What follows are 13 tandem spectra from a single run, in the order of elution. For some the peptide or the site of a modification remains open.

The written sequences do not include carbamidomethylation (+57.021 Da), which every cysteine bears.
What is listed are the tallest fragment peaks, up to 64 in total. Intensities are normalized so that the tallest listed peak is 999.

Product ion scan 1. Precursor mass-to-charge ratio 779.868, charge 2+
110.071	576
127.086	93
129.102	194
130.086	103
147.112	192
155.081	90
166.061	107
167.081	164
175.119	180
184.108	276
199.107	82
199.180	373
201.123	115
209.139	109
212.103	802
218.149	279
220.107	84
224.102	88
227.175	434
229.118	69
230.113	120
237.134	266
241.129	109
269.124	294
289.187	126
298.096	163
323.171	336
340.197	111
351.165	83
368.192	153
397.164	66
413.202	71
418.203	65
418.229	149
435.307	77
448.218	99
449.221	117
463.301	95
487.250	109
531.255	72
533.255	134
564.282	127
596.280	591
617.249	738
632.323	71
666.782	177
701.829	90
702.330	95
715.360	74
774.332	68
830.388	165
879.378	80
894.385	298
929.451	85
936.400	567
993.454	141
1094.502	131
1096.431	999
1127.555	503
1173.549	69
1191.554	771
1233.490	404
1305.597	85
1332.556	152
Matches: {"LIVHCGGCMLNER": "almost certain, 99%"}
Elemental formula: C63H107N21O19S3; Bond coverage: 7 of 12; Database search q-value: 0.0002; Species: Acetivibrio thermocellus; Observed mass: 1557.721 Da
Ions assigned:
110.071  H immonium
175.119  y1+
199.180  a2+
227.175  b2+
397.164  int. VHC
418.203  y3+
435.307  a4+
463.301  b4+
617.249  y10++
666.782  y11++
879.378  y7+
936.400  y8+
1096.431  y9+
1233.490  y10+
1332.556  y11+

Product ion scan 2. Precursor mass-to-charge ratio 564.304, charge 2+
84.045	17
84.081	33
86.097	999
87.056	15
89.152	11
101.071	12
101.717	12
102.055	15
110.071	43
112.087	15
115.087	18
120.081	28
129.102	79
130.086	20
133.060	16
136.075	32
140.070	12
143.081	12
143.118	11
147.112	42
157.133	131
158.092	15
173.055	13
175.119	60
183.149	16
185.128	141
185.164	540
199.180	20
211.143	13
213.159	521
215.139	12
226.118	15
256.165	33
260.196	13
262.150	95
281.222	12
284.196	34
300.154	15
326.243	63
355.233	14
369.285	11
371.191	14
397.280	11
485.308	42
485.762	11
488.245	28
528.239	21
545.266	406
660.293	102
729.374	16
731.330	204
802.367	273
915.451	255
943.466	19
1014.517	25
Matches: {"IVIAADGPESR": "almost certain, 99%"}
Elemental formula: C48H82N14O17; Bond coverage: 9 of 10; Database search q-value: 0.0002; Species: Methanothermobacter thermautotrophicus; Observed mass: 1126.593 Da
Ions assigned:
84.045  E-H2O immonium
86.097  L/I immonium
102.055  E immonium
112.087  R-NH3 immonium
115.087  int. AA-CO
143.081  int. AA
157.133  int. IA-CO
158.092  y1-NH3+
173.055  int. DG
175.119  y1+
185.128  int. IA
185.164  a2+
213.159  b2+
256.165  int. IAA
262.150  y2+
284.196  int. VIA
326.243  b3+
355.233  int. VIAA
369.285  a4+
371.191  int. IAAD
397.280  b4+
488.245  y4+
528.239  y5-NH3+
545.266  y5+
660.293  y6+
731.330  y7+
802.367  y8+
915.451  y9+
1014.517  y10+

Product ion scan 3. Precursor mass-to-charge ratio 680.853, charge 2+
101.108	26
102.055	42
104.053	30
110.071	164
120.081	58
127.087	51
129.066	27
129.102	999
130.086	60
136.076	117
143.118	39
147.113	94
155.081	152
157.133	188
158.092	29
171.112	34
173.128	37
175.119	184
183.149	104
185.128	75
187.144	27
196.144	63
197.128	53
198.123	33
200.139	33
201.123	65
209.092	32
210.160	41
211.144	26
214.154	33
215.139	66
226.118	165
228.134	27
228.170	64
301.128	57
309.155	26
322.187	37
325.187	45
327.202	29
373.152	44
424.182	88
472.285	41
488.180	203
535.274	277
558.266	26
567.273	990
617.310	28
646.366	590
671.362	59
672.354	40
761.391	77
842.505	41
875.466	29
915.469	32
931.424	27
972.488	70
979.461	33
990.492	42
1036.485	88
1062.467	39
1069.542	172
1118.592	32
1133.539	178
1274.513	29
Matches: {"KVPGAM(+15.99)DPNLFR": "almost certain, 99%"}
Elemental formula: C60H97N17O17S; Bond coverage: 7 of 11; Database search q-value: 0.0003; Species: Coprothermobacter proteolyticus; Observed mass: 1359.691 Da
Ions assigned:
101.108  a1+
104.053  M immonium
120.081  F immonium
158.092  y1-NH3+
175.119  y1+
210.160  b2-H2O+
211.144  b2-NH3+
226.118  int. PGA
228.170  b2+
322.187  y2+
325.187  int. PNL
373.152  int. PGAM(+15.99)
488.180  int. PGAM(+15.99)D
535.274  y10-CH4SO++
558.266  y10-H2O++
567.273  y10++
646.366  y5+
761.391  y6+
915.469  y8-CH4SO+
972.488  y9-CH4SO+
979.461  y8+
1036.485  y9+
1069.542  y10-CH4SO+
1133.539  y10+

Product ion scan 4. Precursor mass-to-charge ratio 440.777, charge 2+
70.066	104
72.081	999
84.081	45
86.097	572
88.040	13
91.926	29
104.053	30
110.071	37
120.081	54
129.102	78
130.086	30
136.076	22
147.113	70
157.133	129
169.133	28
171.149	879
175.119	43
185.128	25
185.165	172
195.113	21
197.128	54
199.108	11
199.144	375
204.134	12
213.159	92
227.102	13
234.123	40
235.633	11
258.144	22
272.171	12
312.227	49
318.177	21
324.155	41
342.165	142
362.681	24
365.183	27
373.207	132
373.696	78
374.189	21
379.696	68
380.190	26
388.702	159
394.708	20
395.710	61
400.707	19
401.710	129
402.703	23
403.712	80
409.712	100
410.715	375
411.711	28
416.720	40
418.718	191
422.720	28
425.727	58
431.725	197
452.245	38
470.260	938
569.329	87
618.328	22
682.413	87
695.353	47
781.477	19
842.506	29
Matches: {"VVIVPPEK": "almost certain, 99%"}
Elemental formula: C42H73N9O11; Bond coverage: 6 of 7; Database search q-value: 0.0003; Species: Acetivibrio thermocellus; Observed mass: 879.539 Da
Ions assigned:
70.066  P immonium
72.081  V immonium
84.081  K-NH3 immonium
86.097  L/I immonium
129.102  y1-H2O+
130.086  y1-NH3+
147.113  y1+
169.133  int. VP-CO
171.149  a2+
185.165  int. VI-CO
195.113  int. PP
197.128  int. VP
199.108  int. PE-CO
199.144  b2+
213.159  int. VI
227.102  int. PE
235.633  y4++
258.144  y2-H2O+
312.227  b3+
324.155  int. PPE
373.207  y3+
452.245  y4-H2O+
470.260  y4+
569.329  y5+
682.413  y6+
781.477  y7+

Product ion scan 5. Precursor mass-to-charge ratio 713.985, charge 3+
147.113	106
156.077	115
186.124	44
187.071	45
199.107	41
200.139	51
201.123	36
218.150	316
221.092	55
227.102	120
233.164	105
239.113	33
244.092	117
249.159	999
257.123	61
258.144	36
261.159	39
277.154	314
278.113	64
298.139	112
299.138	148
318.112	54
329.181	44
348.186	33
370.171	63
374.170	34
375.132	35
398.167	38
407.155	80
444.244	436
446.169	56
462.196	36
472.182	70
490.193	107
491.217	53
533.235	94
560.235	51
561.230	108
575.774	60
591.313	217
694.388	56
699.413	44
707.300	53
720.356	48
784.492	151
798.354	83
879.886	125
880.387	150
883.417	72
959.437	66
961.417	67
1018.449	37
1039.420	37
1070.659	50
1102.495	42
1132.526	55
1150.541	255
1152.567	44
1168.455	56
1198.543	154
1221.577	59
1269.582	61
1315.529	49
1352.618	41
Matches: {"IYYNGEMAPSMYEFPEAK": "almost certain, 99%"}
Elemental formula: C98H138N20O30S2; Bond coverage: 9 of 17; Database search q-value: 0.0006; Species: Coprothermobacter proteolyticus; Observed mass: 2138.933 Da
Ions assigned:
147.113  y1+
187.071  int. GE
199.107  int. PE-CO
200.139  y2-H2O+
201.123  y2-NH3+
218.150  y2+
227.102  int. PE
249.159  a2+
277.154  b2+
278.113  int. YN
298.139  int. PEA
318.112  int. GEM
329.181  y3-H2O+
374.170  int. EFP
444.244  y4+
591.313  y5+
720.356  y6+
883.417  y7+
1198.543  y10+
1269.582  y11+

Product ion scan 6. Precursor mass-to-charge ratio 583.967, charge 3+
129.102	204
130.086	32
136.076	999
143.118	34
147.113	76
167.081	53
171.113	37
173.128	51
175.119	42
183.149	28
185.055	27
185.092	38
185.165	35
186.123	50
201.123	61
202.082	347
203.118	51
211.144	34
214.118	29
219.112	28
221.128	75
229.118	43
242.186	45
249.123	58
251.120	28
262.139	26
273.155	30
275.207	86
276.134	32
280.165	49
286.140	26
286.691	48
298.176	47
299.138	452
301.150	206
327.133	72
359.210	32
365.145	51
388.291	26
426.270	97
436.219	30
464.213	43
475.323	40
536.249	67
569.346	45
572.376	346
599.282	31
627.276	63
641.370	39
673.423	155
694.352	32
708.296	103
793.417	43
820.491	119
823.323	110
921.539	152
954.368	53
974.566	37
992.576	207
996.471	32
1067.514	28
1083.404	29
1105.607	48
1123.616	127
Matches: {"YYSNVMATFTPSLKK": "almost certain, 99%"}
Elemental formula: C81H124N18O23S; Bond coverage: 11 of 14; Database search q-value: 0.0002; Observed mass: 1748.879 Da
Ions assigned:
129.102  y1-H2O+
130.086  y1-NH3+
136.076  Y immonium
147.113  y1+
167.081  int. PS-H2O
173.128  int. SL-CO
185.092  int. PS
186.123  int. NV-CO
201.123  int. SL
202.082  int. SN
214.118  int. NV
221.128  int. TF-CO
242.186  int. LK
249.123  int. TF
275.207  y2+
280.165  int. PSL-H2O
286.140  int. TPS
286.691  y5++
298.176  int. PSL
299.138  a2+
301.150  int. SNV
327.133  b2+
365.145  int. YSN
388.291  y3+
426.270  int. PSLK
464.213  int. YSNV
475.323  y4+
572.376  y5+
599.282  a5+
627.276  b5+
673.423  y6+
820.491  y7+
921.539  y8+
974.566  y9-H2O+
992.576  y9+
1105.607  y10-H2O+
1123.616  y10+
Probably mixed in: MKVPLVEMDGDEMTR (3+, m/z 584.28): y1+ 175.119, b3+ 359.210, y4+ 536.249, b5+ 569.346, y6+ 708.296, y7+ 823.323, y8+ 954.368, y9+ 1083.404

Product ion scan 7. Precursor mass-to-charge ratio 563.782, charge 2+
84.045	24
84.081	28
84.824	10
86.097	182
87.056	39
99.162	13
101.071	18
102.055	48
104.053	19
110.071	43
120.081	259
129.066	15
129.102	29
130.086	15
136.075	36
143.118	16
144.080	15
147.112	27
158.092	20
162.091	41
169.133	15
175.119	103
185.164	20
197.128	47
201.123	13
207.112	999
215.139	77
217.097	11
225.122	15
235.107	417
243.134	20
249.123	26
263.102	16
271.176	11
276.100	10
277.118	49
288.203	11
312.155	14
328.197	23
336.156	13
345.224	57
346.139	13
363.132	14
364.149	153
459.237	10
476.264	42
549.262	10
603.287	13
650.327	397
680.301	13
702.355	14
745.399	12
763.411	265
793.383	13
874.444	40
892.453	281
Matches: {"SFEISSMGIR": "almost certain, 99%"}
Elemental formula: C48H79N13O16S; Bond coverage: 7 of 9; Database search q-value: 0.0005; Species: Acetivibrio thermocellus; Observed mass: 1125.549 Da
Ions assigned:
84.045  E-H2O immonium
86.097  L/I immonium
102.055  E immonium
104.053  M immonium
120.081  F immonium
158.092  y1-NH3+
175.119  y1+
201.123  int. IS
207.112  a2+
215.139  int. EI-CO
217.097  b2-H2O+
225.122  int. EI-H2O
235.107  b2+
243.134  int. EI
249.123  int. FE-CO
271.176  y2-NH3+
276.100  int. SMG
277.118  int. FE
288.203  y2+
328.197  y3-NH3+
336.156  a3+
345.224  y3+
346.139  b3-H2O+
363.132  int. SSMG
364.149  b3+
459.237  y4-NH3+
476.264  y4+
650.327  y6+
745.399  y7-H2O+
763.411  y7+
874.444  y8-H2O+
892.453  y8+

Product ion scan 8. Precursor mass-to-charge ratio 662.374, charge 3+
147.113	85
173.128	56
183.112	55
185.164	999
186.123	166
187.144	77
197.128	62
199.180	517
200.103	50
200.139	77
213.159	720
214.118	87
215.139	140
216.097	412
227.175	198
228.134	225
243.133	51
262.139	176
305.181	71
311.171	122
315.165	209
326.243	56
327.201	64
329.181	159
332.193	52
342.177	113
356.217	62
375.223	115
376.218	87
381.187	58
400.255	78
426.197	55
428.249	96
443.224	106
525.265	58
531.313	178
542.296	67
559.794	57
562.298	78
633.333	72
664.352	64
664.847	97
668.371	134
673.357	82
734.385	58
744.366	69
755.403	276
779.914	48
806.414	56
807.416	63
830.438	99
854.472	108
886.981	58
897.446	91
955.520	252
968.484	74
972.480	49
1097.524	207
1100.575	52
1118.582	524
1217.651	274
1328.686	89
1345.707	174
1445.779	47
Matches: {"VLITNVQVYTVSHGVIDK": "almost certain, 99%"}
Elemental formula: C90H149N23O27; Bond coverage: 14 of 17; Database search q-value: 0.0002; Species: Coprothermobacter proteolyticus; Observed mass: 1984.100 Da
Ions assigned:
147.113  y1+
185.164  a2+
186.123  int. NV-CO
187.144  int. IT-CO
197.128  int. IT-H2O
199.180  int. LI-CO
200.139  int. VQ-CO
213.159  b2+
214.118  int. NV
215.139  int. IT
216.097  int. TN
227.175  int. LI
228.134  int. VQ
262.139  y2+
311.171  int. ITN-H2O
315.165  int. TNV
326.243  b3+
327.201  int. VQV
329.181  int. ITN
342.177  int. NVQ
375.223  y3+
381.187  int. VSHG
428.249  int. ITNV
443.224  int. TNVQ
531.313  y5+
559.794  y10++
664.352  y12-H2O++
664.847  y12-NH3++
668.371  y6+
673.357  y12++
755.403  y7+
779.914  y14++
830.438  y15++
854.472  y8+
886.981  y16++
955.520  y9+
1100.575  y10-H2O+
1118.582  y10+
1217.651  y11+
1328.686  y12-NH3+
1345.707  y12+

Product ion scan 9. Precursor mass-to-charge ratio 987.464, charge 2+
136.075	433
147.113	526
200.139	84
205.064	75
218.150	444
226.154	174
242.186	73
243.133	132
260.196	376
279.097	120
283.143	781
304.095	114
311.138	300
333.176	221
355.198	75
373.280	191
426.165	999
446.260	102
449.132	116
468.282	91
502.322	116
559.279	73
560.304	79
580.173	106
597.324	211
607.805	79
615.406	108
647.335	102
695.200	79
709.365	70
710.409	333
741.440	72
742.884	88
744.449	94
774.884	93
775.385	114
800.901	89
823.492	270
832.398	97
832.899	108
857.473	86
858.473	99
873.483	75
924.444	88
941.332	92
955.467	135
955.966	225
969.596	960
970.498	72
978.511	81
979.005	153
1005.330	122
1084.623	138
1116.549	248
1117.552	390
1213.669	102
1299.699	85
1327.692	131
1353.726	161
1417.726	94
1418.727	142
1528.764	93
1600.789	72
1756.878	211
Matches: {"FYDMGM(+15.99)EDPKELELLK": "almost certain, 99%"}
Elemental formula: C88H136N18O29S2; Bond coverage: 12 of 15; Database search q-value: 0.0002; Species: Thermoclostridium stercorarium; Observed mass: 1972.913 Da
Ions assigned:
136.075  Y immonium
147.113  y1+
205.064  int. GM(+15.99)
226.154  int. PK
242.186  y2-H2O+
243.133  int. EL
260.196  y2+
279.097  int. YD
283.143  a2+
304.095  int. DMG
311.138  b2+
355.198  int. PKE
373.280  y3+
426.165  b3+
449.132  int. GM(+15.99)ED
468.282  int. PKEL
502.322  y4+
597.324  int. PKELE
615.406  y5+
709.365  y12++
710.409  int. PKELEL
742.884  y13-CH4SO++
744.449  y6+
774.884  y13++
775.385  y13++ isotope
832.398  y14++
832.899  y14++ isotope
941.332  b8-CH4SO+
955.467  p-CH4SO++
955.966  p-CH4SO++ isotope
969.596  y8+
1005.330  b8+
1084.623  y9+
1213.669  y10+
1353.726  y12-CH4SO+
1417.726  y12+
1418.727  y12+ isotope

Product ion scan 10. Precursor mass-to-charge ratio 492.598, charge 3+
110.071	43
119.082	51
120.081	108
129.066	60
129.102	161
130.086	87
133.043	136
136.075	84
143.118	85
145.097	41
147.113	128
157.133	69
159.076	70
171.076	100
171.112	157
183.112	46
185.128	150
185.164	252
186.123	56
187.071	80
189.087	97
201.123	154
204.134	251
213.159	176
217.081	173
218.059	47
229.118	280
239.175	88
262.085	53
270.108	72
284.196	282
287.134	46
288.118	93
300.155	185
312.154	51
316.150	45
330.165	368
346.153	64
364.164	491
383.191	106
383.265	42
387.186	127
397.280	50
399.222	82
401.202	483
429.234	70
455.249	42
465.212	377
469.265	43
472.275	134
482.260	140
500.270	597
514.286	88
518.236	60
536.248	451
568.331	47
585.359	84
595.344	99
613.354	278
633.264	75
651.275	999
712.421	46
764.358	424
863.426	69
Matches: {"TDIAVLVIDATCGK": "almost certain, 99%"}
Elemental formula: C63H110N16O22S; Bond coverage: 12 of 13; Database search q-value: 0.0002; Species: Acetivibrio thermocellus; Observed mass: 1474.772 Da
Ions assigned:
129.102  y1-H2O+
130.086  y1-NH3+
133.043  C(cam) immonium
143.118  int. AV-CO
147.113  y1+
157.133  int. IA-CO
159.076  int. DA-CO
171.112  int. AV
185.128  int. IA
185.164  int. VL-CO
186.123  y2-H2O+
187.071  int. DA
189.087  a2+
201.123  int. DI-CO
204.134  y2+
213.159  int. VL
217.081  b2+
218.059  int. CG
229.118  int. DI
262.085  int. TC
270.108  int. DAT-H2O
284.196  int. IAV
288.118  int. DAT
300.155  int. DIA
312.154  b3-H2O+
330.165  b3+
346.153  y3-H2O+
364.164  y3+
383.191  b4-H2O+
383.265  int. AVLV
397.280  int. IAVL
399.222  int. DIAV
401.202  b4+
465.212  y4+
472.275  a5+
482.260  b5-H2O+
500.270  b5+
518.236  y5-H2O+
536.248  y5+
585.359  a6+
595.344  b6-H2O+
613.354  b6+
633.264  y6-H2O+
651.275  y6+
712.421  b7+
764.358  y7+
863.426  y8+

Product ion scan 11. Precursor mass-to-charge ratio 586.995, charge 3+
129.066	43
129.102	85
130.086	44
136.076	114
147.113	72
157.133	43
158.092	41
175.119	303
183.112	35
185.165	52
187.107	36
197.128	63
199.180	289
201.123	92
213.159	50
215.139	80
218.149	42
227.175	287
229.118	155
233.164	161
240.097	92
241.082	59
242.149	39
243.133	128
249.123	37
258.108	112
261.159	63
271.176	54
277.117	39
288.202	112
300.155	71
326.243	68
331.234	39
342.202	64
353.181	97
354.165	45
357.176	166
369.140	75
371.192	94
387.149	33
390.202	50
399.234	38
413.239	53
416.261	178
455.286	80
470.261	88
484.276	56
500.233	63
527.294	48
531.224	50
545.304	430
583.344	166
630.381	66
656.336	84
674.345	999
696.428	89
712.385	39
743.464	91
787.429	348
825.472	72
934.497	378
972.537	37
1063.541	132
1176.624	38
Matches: {"IIDQLLEKNQEFLR": "almost certain, 99%"}
Elemental formula: C79H131N21O24; Bond coverage: 8 of 13; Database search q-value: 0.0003; Species: Methanothermobacter thermautotrophicus; Observed mass: 1757.963 Da
Ions assigned:
158.092  y1-NH3+
175.119  y1+
199.180  a2+
227.175  b2+
271.176  y2-NH3+
288.202  y2+
342.202  b3+
357.176  int. IDQ
390.202  int. EFL
470.261  b4+
484.276  int. QLLE
583.344  b5+
696.428  b6+
825.472  b7+
1063.541  y8+
1176.624  y9+

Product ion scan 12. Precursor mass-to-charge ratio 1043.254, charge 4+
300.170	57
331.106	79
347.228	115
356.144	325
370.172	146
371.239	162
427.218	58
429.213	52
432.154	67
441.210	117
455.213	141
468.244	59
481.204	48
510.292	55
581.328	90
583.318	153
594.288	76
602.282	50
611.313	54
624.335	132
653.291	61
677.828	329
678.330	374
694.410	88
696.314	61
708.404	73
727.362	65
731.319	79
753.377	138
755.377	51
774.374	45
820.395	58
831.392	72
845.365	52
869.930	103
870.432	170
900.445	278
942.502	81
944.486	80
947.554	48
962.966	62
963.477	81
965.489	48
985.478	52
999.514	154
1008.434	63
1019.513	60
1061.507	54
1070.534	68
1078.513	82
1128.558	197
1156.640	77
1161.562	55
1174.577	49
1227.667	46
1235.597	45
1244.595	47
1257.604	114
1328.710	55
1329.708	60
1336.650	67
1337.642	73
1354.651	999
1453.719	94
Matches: {"TEPSANAGLYGIVGDGVHM(+15.99)VWLTGGSMVPEEVFENYLSK": "about even, 50%", "TEPSANAGLYGIVGDGVHMVWLTGGSM(+15.99)VPEEVFENYLSK": "about even, 40%"}
Species: Coprothermobacter proteolyticus; Observed mass: 4168.987 Da
Ions assigned under the best match:
300.170  int. WL
347.228  y3+
356.144  int. PEE
370.172  int. PSAN
441.210  int. PSANA
455.213  int. VPEE
510.292  y4+
602.282  int. PEEVF
624.335  y5+
653.291  b7-H2O+
677.828  y11++
678.330  y11++ isotope
727.362  y12++
753.377  y6+
869.930  b18++
870.432  b18++ isotope
900.445  y7+
999.514  y8+
1128.558  y9+
1174.577  b12+
1257.604  y10+
1336.650  y11-H2O+
1354.651  y11+
1453.719  y12+

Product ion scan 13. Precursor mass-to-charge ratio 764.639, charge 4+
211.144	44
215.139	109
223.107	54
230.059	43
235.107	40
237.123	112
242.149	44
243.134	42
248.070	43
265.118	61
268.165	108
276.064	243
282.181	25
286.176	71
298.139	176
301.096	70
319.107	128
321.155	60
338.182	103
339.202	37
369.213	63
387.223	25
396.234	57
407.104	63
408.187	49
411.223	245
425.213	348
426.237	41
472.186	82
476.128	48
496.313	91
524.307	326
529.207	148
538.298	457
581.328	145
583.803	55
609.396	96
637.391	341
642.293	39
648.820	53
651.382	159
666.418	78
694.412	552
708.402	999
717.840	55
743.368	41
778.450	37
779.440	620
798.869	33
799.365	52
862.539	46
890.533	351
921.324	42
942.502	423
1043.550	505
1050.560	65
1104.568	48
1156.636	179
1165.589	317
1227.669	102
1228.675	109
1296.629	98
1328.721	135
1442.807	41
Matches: {"LPAELLGPVCDMCSALTAITYAGILSYR": "almost certain, 99%"}
Elemental formula: C135H219N33O41S3; Bond coverage: 21 of 27; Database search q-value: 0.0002; Species: Methanothermobacter thermautotrophicus; Observed mass: 3054.527 Da
Ions assigned:
211.144  b2+
215.139  int. LT
230.059  int. CS-H2O
235.107  int. YA
237.123  int. TY-CO
242.149  int. AGI
243.134  int. EL
248.070  int. CS
265.118  int. TY
268.165  int. LGP
276.064  int. CD
282.181  b3+
286.176  int. ALT
298.139  int. PAE
301.096  int. CSA-H2O
319.107  int. CSA
321.155  y2-NH3+
338.182  y2+
387.223  int. TAIT
407.104  int. CDM
408.187  y3-NH3+
411.223  b4+
425.213  y3+
472.186  int. PVCD
496.313  a5+
524.307  b5+
538.298  y4+
581.328  int. PAELLG
609.396  a6+
637.391  b6+
651.382  y5+
666.418  a7+
694.412  b7+
708.402  y6+
779.440  y7+
862.539  a9+
890.533  b9+
942.502  y8+
1043.550  y9+
1050.560  b10+
1156.636  y10+
1165.589  b11+
1227.669  y11+
1228.675  y11+ isotope
1296.629  b12+
1328.721  y12+

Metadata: A cellulose-degrading, methane-producing microbial consortium (SEM1b) enriched from a biogas reactor was grown on spruce cellulose and sampled over its life cycle at eight time points in triplicate flasks. Metaproteomics, with metatranscriptomics and metabolomics, was used to estimate absolute protein and RNA levels and protein-to-RNA ratios per population over time. The sample: organism: SEM1b microbial consortium (Ruminiclostridium thermocellum, Coprothermobacter proteolyticus, Methanothermobacter thermautotrophicus and others); material: cells from culture; medium: spruce cellulose medium; time: 18 h. Protease: trypsin. Acquisition details: instrument Q Exactive, fragmentation HCD.